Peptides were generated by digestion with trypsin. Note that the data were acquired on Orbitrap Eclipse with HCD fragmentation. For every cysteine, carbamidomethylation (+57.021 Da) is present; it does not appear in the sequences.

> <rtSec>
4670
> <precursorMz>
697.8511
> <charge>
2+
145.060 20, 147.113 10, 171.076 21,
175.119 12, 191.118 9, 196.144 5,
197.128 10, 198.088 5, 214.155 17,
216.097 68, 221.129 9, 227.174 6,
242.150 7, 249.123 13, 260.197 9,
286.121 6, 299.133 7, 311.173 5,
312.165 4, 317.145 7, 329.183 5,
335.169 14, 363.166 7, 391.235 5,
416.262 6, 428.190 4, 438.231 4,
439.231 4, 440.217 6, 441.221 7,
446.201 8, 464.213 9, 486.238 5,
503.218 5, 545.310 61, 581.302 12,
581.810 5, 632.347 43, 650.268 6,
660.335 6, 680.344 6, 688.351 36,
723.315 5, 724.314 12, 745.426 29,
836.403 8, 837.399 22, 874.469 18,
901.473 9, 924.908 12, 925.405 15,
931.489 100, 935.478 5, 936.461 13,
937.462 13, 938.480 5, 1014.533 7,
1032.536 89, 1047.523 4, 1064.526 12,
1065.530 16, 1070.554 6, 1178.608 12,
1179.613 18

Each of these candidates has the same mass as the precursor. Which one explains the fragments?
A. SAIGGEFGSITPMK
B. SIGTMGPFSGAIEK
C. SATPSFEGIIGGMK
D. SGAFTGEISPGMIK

It is D, SGAFTGEISPGMIK. The counts of b and y ions that match are 2 for A, 1 for B, 2 for C and 14 for D.

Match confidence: firm
Assignments: y9 (931.489) | y10 (1032.536) | b3 (216.097) | y5 (545.310) | y6 (632.347) | y7 (745.426) | b2 (145.060) | y11 (1179.613) | y8 (874.469) | a4 (335.169) | int FT (249.123) | y11-H2O++ (581.302) | y1 (147.113) | int FT-CO (221.129) | y2 (260.197) | b5 (464.213) | b5-H2O (446.201) | y10-H2O (1014.533) | b4 (363.166) | int PGM (286.121) | y3 (391.235) | b3-H2O (198.088)